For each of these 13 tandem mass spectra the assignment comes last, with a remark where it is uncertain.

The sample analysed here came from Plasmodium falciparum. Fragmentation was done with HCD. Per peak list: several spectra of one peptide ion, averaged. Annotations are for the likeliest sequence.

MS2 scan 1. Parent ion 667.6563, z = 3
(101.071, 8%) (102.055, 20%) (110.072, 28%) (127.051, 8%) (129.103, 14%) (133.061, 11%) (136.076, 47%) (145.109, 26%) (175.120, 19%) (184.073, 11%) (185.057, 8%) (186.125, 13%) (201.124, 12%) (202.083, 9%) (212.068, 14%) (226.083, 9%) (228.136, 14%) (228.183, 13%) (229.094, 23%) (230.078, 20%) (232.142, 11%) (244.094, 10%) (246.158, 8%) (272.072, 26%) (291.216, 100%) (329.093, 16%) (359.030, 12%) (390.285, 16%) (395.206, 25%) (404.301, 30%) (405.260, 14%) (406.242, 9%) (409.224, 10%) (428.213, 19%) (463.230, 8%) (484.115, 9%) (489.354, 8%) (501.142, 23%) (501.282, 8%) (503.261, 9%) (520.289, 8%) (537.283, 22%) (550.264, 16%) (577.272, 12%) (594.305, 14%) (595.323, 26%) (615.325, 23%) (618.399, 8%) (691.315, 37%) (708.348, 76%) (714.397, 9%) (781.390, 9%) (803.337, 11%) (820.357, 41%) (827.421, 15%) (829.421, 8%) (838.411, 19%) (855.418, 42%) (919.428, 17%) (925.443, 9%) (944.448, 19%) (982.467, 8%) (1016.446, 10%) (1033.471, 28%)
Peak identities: [(175.120, "y(1)"), (463.230, "y(4)"), (577.272, "y(5)"), (691.315, "y(6)"), (820.357, "y(7)"), (919.428, "y(8)"), (1033.471, "y(9)"), (246.158, "b(1)"), (409.224, "b(2)"), (537.283, "b(3)"), (594.305, "b(4)"), (708.348, "b(5)"), (855.418, "b(6)"), (803.337, "y(7)-NH3"), (1016.446, "y(9)-NH3"), (827.421, "a(6)"), (101.071, "imm. Q"), (102.055, "imm. E"), (136.076, "imm. Y"), (145.109, "cleaved tag")]
Match: [+144.1021]-TYQGNFLNVENNNSSR
ID confidence: 0.99
Mods: an iTRAQ 4-plex tag on the N-terminus | Matched intensity: 40%

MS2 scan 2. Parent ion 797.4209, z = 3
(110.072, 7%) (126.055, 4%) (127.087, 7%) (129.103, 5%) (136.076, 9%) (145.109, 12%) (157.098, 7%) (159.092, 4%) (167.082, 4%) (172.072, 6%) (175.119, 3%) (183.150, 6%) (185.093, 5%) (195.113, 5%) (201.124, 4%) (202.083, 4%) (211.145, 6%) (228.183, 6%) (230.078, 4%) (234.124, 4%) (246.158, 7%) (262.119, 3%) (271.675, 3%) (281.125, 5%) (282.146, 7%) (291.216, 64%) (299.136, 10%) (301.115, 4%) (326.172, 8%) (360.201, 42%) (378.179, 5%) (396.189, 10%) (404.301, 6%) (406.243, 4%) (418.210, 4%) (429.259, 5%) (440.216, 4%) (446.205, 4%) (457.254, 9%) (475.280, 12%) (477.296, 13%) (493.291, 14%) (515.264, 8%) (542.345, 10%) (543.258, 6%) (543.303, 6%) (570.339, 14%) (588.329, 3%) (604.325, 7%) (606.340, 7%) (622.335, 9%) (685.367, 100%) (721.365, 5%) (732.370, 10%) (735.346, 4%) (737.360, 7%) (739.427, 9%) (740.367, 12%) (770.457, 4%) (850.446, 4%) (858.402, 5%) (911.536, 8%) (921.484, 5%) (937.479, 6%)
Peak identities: [(291.216, "y(1)"), (493.291, "y(2)"), (622.335, "y(3)"), (737.360, "y(4)"), (850.446, "y(5)"), (937.479, "y(6)"), (740.367, "y(11)²⁺"), (246.158, "b(1)"), (360.201, "b(2)"), (457.254, "b(3)"), (570.339, "b(4)"), (685.367, "b(5)"), (911.536, "b(7)"), (475.280, "y(2)-H2O"), (604.325, "y(3)-H2O"), (429.259, "a(3)"), (542.345, "a(4)"), (157.098, "internal-PS-CO"), (167.082, "internal-PS-H2O"), (183.150, "internal-PL-CO"), (185.093, "internal-PS"), (195.113, "internal-PP"), (201.124, "internal-SL"), (202.083, "internal-SN"), (211.145, "internal-PL"), (234.124, "internal-NF-CO"), (262.119, "internal-NF"), (281.125, "internal-PSN-H2O"), (282.146, "internal-PPS"), (299.136, "internal-PSN"), (326.172, "internal-PLD"), (396.189, "internal-PPSN"), (440.216, "internal-NPLD"), (446.205, "internal-PSNF"), (543.258, "internal-PPSNF"), (159.092, "imm. W"), (145.109, "cleaved tag")]
Match: [+144.1021]-TNPLDLLPPSNFSLDEW[+15.9949]K[+144.1021]
ID confidence: 0.99
Mods: an iTRAQ 4-plex tag on the N-terminus, oxidation on W17 and an iTRAQ 4-plex tag on K18 | Matched intensity: 74%

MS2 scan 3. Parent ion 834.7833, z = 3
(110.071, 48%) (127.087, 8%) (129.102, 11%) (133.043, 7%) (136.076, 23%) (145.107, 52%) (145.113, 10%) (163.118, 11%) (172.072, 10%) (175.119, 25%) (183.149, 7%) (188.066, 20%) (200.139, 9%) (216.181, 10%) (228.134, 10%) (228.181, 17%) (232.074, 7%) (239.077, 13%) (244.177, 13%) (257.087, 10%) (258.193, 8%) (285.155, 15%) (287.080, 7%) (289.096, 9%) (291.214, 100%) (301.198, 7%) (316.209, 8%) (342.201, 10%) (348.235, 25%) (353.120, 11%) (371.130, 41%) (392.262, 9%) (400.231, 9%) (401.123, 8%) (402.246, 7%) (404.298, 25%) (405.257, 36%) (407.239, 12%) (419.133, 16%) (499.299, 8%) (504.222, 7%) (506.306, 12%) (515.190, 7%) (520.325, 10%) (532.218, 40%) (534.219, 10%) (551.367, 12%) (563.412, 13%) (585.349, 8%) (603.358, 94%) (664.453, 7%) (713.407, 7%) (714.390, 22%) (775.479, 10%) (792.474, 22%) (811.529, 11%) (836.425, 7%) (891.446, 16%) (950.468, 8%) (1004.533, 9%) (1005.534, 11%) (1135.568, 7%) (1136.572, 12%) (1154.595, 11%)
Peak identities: [(291.214, "y(1)"), (563.412, "y(2)"), (811.529, "y(4)"), (244.177, "b(1)"), (407.239, "b(2)"), (520.325, "b(3)"), (836.425, "b(6)"), (950.468, "b(7)"), (216.181, "a(1)"), (110.071, "imm. H"), (136.076, "imm. Y"), (145.107, "cleaved tag")]
Match: [+144.1021]-VYISNDNFITNHETFK[+144.1021]K[+144.1021]
ID confidence: 0.99
Mods: an iTRAQ 4-plex tag on the N-terminus, an iTRAQ 4-plex tag on K16 and an iTRAQ 4-plex tag on K17 | Matched intensity: 29%

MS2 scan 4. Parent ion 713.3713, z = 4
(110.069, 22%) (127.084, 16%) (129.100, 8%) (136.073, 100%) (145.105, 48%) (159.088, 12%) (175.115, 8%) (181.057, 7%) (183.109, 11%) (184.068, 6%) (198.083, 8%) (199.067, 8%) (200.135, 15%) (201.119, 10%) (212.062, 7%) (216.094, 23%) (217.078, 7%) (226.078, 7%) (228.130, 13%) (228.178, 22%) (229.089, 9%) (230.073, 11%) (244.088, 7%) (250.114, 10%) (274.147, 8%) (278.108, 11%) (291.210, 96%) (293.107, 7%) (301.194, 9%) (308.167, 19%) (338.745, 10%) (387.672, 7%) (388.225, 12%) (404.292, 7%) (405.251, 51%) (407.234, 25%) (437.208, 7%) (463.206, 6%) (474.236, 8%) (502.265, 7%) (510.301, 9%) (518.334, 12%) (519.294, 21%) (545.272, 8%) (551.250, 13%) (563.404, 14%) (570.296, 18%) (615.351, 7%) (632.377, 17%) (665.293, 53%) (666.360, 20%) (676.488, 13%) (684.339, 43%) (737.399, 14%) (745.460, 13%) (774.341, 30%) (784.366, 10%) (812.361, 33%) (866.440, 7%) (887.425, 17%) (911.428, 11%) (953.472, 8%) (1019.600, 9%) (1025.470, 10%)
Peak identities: [(291.210, "y(1)"), (563.404, "y(2)"), (676.488, "y(3)"), (338.745, "y(3)²⁺"), (1019.600, "y(6)"), (510.301, "y(6)²⁺"), (308.167, "b(1)"), (407.234, "b(2)"), (570.296, "b(3)"), (684.339, "b(4)"), (615.351, "y(8)-NH3²⁺"), (136.073, "imm. Y"), (145.105, "cleaved tag")]
Match: [+144.1021]-YVYNFSQVEDNTNINNDLK[+144.1021]K[+144.1021]
ID confidence: 0.90
Mods: an iTRAQ 4-plex tag on the N-terminus, an iTRAQ 4-plex tag on K19 and an iTRAQ 4-plex tag on K20 | Matched intensity: 38%

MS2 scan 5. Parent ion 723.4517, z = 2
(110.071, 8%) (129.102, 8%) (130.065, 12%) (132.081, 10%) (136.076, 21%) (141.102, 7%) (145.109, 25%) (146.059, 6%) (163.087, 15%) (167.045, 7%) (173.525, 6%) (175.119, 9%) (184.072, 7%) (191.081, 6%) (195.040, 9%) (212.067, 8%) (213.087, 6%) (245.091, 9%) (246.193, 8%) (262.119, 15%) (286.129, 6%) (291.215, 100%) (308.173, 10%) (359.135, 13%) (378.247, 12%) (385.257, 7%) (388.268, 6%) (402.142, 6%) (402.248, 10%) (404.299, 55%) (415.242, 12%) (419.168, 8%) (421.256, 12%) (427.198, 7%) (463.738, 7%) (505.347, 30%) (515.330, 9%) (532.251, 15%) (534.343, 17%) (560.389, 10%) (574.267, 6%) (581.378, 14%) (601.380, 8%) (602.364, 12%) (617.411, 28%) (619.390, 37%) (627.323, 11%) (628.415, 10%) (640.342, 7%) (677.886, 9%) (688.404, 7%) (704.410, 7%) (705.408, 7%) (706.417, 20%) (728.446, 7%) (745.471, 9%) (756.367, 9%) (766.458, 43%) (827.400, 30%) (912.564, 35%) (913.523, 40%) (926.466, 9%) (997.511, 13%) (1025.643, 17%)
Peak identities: [(175.119, "y(1)"), (515.330, "y(4)"), (628.415, "y(5)"), (912.564, "y(8)"), (1025.643, "y(9)"), (308.173, "b(1)"), (421.256, "b(2)"), (534.343, "b(3)"), (136.076, "imm. Y"), (145.109, "cleaved tag")]
Match: [+144.1021]-YIIGQVLNIIR
ID confidence: 0.90
Mods: an iTRAQ 4-plex tag on the N-terminus | Matched intensity: 17%

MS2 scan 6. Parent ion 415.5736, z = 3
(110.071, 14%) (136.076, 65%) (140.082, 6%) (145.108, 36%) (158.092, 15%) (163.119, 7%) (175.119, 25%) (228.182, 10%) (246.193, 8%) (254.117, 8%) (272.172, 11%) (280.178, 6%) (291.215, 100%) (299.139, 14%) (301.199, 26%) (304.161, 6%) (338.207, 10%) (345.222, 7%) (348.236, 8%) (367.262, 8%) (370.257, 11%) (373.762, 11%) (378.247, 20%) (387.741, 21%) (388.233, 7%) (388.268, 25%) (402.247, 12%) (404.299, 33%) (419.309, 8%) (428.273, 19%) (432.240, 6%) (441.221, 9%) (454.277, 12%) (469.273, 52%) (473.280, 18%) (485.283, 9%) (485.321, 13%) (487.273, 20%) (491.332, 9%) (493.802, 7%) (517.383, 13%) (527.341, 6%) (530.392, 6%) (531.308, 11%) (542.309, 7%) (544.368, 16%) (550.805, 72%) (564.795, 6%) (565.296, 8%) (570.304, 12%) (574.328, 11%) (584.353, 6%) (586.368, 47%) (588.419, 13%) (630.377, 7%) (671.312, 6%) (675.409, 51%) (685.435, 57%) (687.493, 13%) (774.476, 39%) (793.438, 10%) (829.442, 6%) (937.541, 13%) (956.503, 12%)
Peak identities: [(175.119, "y(1)"), (272.172, "y(2)"), (544.368, "y(3)"), (675.409, "y(4)"), (338.207, "y(4)²⁺"), (774.476, "y(5)"), (387.741, "y(5)²⁺"), (937.541, "y(6)"), (469.273, "y(6)²⁺"), (570.304, "b(3)"), (487.273, "b(5)²⁺"), (158.092, "y(1)-NH3"), (527.341, "y(3)-NH3"), (280.178, "a(1)"), (542.309, "a(3)"), (136.076, "imm. Y"), (145.108, "cleaved tag")]
Match: [+144.1021]-YYVMK[+144.1021]PR
ID confidence: 0.99
Mods: an iTRAQ 4-plex tag on the N-terminus and an iTRAQ 4-plex tag on K5 | Matched intensity: 35%

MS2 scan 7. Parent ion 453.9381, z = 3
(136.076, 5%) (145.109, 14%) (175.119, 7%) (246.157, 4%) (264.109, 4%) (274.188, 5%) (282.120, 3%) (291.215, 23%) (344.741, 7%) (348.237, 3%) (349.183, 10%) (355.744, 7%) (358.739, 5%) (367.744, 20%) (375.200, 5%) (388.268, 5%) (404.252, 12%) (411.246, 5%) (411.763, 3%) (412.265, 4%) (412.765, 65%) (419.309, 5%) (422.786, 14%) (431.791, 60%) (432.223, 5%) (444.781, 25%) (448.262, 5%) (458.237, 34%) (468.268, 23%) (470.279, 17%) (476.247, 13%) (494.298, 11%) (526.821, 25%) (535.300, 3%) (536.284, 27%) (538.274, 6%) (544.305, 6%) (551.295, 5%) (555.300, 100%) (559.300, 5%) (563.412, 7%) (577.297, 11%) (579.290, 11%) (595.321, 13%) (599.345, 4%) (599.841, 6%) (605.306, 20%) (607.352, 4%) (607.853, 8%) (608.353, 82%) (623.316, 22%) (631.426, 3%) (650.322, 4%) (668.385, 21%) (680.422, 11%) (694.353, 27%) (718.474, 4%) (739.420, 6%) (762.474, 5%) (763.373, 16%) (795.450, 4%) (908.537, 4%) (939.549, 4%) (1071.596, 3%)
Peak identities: [(291.215, "y(1)"), (563.412, "y(2)"), (355.744, "y(3)²⁺"), (412.765, "y(4)²⁺"), (939.549, "y(5)"), (470.279, "y(5)²⁺"), (526.821, "y(6)²⁺"), (536.284, "b(3)"), (650.322, "b(4)"), (535.300, "b(6)²⁺"), (274.188, "y(1)-NH3"), (404.252, "y(4)-NH3²⁺"), (448.262, "parent-NH3³⁺"), (136.076, "imm. Y"), (145.109, "cleaved tag")]
Match: [+144.1021]-YLDNFK[+144.1021]K[+144.1021]
ID confidence: 0.70
Lower-ranked matches: [+144.1021]-YIDNFK[+144.1021]K[+144.1021] (0.25)

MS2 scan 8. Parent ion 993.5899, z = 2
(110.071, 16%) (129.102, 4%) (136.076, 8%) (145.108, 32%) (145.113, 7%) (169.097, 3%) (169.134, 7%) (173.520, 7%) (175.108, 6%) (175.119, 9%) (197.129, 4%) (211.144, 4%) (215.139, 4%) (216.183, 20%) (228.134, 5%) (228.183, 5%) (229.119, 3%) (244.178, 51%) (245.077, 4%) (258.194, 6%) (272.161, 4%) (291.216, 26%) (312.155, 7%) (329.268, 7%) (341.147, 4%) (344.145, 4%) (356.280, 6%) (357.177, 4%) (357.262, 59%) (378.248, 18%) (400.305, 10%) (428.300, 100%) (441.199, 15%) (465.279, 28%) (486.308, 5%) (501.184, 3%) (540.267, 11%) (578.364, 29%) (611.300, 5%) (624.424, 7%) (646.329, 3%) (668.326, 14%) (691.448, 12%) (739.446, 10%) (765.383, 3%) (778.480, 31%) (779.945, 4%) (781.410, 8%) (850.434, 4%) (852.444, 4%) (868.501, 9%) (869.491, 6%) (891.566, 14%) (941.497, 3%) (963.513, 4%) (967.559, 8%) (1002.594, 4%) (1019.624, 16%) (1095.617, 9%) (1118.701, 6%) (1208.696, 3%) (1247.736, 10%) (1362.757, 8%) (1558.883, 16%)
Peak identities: [(291.216, "y(1)"), (378.248, "y(2)"), (465.279, "y(3)"), (578.364, "y(4)"), (691.448, "y(5)"), (778.480, "y(6)"), (891.566, "y(7)"), (1019.624, "y(8)"), (1118.701, "y(9)"), (1247.736, "y(10)"), (1362.757, "y(11)"), (1558.883, "y(13)"), (779.945, "y(13)²⁺"), (244.178, "b(1)"), (357.262, "b(2)"), (428.300, "b(3)"), (624.424, "b(5)"), (739.446, "b(6)"), (967.559, "b(8)"), (1095.617, "b(9)"), (1208.696, "b(10)"), (1002.594, "y(8)-NH3"), (216.183, "a(1)"), (329.268, "a(2)"), (400.305, "a(3)"), (169.097, "internal-AP"), (169.134, "internal-PV-CO"), (197.129, "internal-PV"), (228.134, "internal-VQ"), (229.119, "internal-EV"), (245.077, "internal-DE"), (312.155, "internal-PVD"), (344.145, "internal-VDE"), (357.177, "internal-EVQ"), (441.199, "internal-PVDE"), (540.267, "internal-PVDEV"), (668.326, "internal-PVDEVQ"), (145.108, "cleaved tag")]
Match: [+144.1021]-VIAPVDEVQISILSSK[+144.1021]
ID confidence: 0.99
Mods: an iTRAQ 4-plex tag on the N-terminus and an iTRAQ 4-plex tag on K16 | Matched intensity: 81%

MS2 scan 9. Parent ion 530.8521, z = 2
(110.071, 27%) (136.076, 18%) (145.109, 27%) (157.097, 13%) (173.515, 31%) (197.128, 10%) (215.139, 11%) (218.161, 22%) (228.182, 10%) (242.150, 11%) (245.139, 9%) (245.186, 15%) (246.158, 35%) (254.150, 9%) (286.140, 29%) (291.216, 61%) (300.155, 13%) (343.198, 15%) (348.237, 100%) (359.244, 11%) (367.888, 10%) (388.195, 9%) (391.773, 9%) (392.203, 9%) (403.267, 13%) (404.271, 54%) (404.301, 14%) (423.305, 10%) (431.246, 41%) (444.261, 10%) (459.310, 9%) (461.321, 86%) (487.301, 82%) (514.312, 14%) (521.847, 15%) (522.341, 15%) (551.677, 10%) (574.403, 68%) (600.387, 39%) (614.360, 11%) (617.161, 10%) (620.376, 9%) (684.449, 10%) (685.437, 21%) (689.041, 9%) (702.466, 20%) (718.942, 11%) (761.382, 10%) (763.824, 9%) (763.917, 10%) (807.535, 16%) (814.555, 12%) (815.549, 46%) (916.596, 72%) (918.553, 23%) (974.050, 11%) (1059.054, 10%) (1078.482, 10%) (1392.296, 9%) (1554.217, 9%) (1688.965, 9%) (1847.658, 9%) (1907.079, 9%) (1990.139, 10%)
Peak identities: [(291.216, "y(1)"), (348.237, "y(2)"), (461.321, "y(3)"), (574.403, "y(4)"), (702.466, "y(5)"), (815.549, "y(6)"), (246.158, "b(1)"), (359.244, "b(2)"), (487.301, "b(3)"), (600.387, "b(4)"), (685.437, "y(5)-NH3"), (218.161, "a(1)"), (459.310, "a(3)"), (521.847, "parent-H2O²⁺"), (522.341, "parent-NH3²⁺"), (242.150, "internal-LQ"), (145.109, "cleaved tag")]
Match: [+144.1021]-TLQILGK[+144.1021]
ID confidence: 0.99
Mods: an iTRAQ 4-plex tag on the N-terminus and an iTRAQ 4-plex tag on K7 | Matched intensity: 48%

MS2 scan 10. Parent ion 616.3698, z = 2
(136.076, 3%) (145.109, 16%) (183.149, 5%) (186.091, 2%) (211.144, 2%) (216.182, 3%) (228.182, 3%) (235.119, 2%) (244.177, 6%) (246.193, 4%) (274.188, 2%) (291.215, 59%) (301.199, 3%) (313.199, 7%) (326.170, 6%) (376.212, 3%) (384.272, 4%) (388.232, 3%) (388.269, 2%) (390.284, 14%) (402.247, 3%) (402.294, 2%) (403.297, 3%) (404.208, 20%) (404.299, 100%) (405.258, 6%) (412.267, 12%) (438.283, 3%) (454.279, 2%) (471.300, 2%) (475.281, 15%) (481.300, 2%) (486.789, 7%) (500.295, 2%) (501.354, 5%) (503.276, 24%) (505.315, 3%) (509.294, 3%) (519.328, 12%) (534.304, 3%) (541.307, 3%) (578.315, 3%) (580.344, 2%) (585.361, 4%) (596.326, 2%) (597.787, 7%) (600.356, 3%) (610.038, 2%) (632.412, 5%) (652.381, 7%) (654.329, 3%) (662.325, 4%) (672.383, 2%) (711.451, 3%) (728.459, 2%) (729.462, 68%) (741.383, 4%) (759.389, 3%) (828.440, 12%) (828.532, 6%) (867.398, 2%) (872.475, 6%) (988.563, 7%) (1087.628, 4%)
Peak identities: [(291.215, "y(1)"), (404.299, "y(2)"), (519.328, "y(3)"), (632.412, "y(4)"), (729.462, "y(5)"), (828.532, "y(6)"), (988.563, "y(7)"), (244.177, "b(1)"), (404.208, "b(2)"), (503.276, "b(3)"), (828.440, "b(6)"), (274.188, "y(1)-NH3"), (711.451, "y(5)-H2O"), (216.182, "a(1)"), (376.212, "a(2)"), (475.281, "a(3)"), (183.149, "internal-PL-CO"), (211.144, "internal-PL"), (326.170, "internal-PLD"), (145.109, "cleaved tag")]
Match: [+144.1021]-VC[+57.0215]VPLDIK[+144.1021]
ID confidence: 0.99
Mods: an iTRAQ 4-plex tag on the N-terminus, carbamidomethylation on C2 and an iTRAQ 4-plex tag on K8 | Matched intensity: 69% | Organism: Plasmodium falciparum

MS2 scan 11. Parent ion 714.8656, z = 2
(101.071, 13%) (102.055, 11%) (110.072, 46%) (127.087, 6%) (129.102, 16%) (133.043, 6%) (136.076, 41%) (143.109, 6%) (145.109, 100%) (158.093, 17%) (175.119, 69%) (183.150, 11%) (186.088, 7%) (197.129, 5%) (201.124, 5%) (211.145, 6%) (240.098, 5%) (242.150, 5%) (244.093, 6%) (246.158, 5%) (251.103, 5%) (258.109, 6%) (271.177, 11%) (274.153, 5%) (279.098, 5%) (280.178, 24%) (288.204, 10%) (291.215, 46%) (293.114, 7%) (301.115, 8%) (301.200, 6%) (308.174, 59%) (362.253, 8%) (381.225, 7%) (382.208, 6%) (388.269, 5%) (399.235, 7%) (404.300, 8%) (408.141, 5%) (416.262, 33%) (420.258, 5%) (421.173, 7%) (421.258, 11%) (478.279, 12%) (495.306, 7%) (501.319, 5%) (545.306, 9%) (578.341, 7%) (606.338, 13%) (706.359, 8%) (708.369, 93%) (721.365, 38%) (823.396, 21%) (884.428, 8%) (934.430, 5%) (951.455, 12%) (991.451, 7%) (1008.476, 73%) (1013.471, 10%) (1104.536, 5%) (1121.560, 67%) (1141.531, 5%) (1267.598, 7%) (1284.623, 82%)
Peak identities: [(175.119, "y(1)"), (288.204, "y(2)"), (416.262, "y(3)"), (545.306, "y(4)"), (708.369, "y(5)"), (823.396, "y(6)"), (951.455, "y(7)"), (1008.476, "y(8)"), (1121.560, "y(9)"), (308.174, "b(1)"), (421.258, "b(2)"), (478.279, "b(3)"), (606.338, "b(4)"), (721.365, "b(5)"), (884.428, "b(6)"), (1013.471, "b(7)"), (1141.531, "b(8)"), (158.093, "y(1)-NH3"), (271.177, "y(2)-NH3"), (399.235, "y(3)-NH3"), (934.430, "y(7)-NH3"), (991.451, "y(8)-NH3"), (1104.536, "y(9)-NH3"), (280.178, "a(1)"), (578.341, "a(4)"), (706.359, "parent-NH3²⁺"), (186.088, "internal-GQ"), (240.098, "internal-EQ-H2O"), (242.150, "internal-QL"), (244.093, "internal-QD"), (251.103, "internal-DY-CO"), (258.109, "internal-EQ"), (279.098, "internal-DY"), (293.114, "internal-YE"), (301.115, "internal-GQD"), (408.141, "internal-DYE"), (421.173, "internal-YEQ"), (101.071, "imm. Q"), (102.055, "imm. E"), (136.076, "imm. Y"), (145.109, "cleaved tag")]
Match: [+144.1021]-YLGQDYEQLR
ID confidence: 0.99
Mods: an iTRAQ 4-plex tag on the N-terminus | Matched intensity: 74%

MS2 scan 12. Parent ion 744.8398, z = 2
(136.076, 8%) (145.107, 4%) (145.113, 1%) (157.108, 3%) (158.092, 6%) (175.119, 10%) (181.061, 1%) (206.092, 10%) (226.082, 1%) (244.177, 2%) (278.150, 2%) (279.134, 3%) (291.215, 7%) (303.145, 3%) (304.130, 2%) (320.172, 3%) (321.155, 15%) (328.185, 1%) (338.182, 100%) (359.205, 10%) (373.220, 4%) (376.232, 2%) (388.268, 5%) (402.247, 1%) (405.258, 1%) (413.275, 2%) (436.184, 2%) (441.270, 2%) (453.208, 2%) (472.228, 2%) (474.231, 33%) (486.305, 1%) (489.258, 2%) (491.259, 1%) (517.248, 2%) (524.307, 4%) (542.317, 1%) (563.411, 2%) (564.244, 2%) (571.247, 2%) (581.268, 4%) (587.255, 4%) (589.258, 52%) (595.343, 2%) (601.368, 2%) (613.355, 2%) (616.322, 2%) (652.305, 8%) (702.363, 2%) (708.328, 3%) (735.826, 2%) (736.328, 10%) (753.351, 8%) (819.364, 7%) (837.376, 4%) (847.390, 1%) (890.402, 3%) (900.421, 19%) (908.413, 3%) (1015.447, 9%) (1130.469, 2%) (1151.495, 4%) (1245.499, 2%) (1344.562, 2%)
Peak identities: [(175.119, "y(1)"), (338.182, "y(2)"), (453.208, "y(3)"), (581.268, "y(4)"), (652.305, "y(5)"), (753.351, "y(6)"), (900.421, "y(7)"), (1015.447, "y(8)"), (1130.469, "y(9)"), (1245.499, "y(10)"), (244.177, "b(1)"), (359.205, "b(2)"), (474.231, "b(3)"), (589.258, "b(4)"), (736.328, "b(5)"), (837.376, "b(6)"), (908.413, "b(7)"), (1151.495, "b(9)"), (157.108, "y(1)-H2O"), (158.092, "y(1)-NH3"), (320.172, "y(2)-H2O"), (321.155, "y(2)-NH3"), (436.184, "y(3)-NH3"), (564.244, "y(4)-NH3"), (571.247, "b(4)-H2O"), (819.364, "b(6)-H2O"), (890.402, "b(7)-H2O"), (708.328, "a(5)"), (136.076, "imm. Y"), (145.107, "cleaved tag")]
Match: [+144.1021]-VDDDFTAQDYR
ID confidence: 0.99
Mods: an iTRAQ 4-plex tag on the N-terminus | Matched intensity: 80%

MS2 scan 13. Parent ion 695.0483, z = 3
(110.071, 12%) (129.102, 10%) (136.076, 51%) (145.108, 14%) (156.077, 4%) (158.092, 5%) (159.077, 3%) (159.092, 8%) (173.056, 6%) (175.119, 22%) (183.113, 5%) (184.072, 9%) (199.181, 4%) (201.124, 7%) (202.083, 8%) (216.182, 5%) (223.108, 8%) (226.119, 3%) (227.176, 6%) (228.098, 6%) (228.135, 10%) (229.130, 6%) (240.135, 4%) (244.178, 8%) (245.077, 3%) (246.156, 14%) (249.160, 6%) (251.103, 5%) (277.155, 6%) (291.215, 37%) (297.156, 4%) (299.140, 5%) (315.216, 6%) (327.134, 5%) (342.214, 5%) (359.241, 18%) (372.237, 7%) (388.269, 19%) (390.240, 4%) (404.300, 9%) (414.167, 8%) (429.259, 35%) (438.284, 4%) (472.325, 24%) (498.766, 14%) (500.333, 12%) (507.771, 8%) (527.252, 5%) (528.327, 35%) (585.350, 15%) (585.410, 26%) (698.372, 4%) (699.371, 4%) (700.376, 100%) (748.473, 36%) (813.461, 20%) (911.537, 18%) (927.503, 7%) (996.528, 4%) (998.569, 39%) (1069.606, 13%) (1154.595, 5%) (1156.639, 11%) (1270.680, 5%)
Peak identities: [(175.119, "y(1)"), (246.156, "y(2)"), (359.241, "y(3)"), (472.325, "y(4)"), (585.410, "y(5)"), (748.473, "y(6)"), (911.537, "y(7)"), (998.569, "y(8)"), (1069.606, "y(9)"), (1156.639, "y(10)"), (1270.680, "y(11)"), (244.178, "b(1)"), (315.216, "b(2)"), (372.237, "b(3)"), (429.259, "b(4)"), (528.327, "b(5)"), (585.350, "b(6)"), (700.376, "b(7)"), (813.461, "b(8)"), (927.503, "b(9)"), (158.092, "y(1)-NH3"), (229.130, "y(2)-NH3"), (342.214, "y(3)-NH3"), (996.528, "b(10)-H2O"), (1154.595, "b(12)-H2O"), (216.182, "a(1)"), (500.333, "a(5)"), (159.077, "internal-SA"), (173.056, "internal-GD"), (184.072, "internal-NS-H2O"), (199.181, "internal-IL-CO"), (202.083, "internal-NS"), (223.108, "internal-SY-CO"), (227.176, "internal-IL"), (228.135, "internal-LN"), (249.160, "internal-YI-CO"), (251.103, "internal-SY"), (277.155, "internal-YI"), (299.140, "internal-YY-CO"), (327.134, "internal-YY"), (390.240, "internal-YIL"), (414.167, "internal-SYY"), (527.252, "internal-SYYI"), (136.076, "imm. Y"), (145.108, "cleaved tag")]
Match: [+144.1021]-VAGGVGDLNSASYYILLAR
ID confidence: 0.99
Mods: an iTRAQ 4-plex tag on the N-terminus | Matched intensity: 80%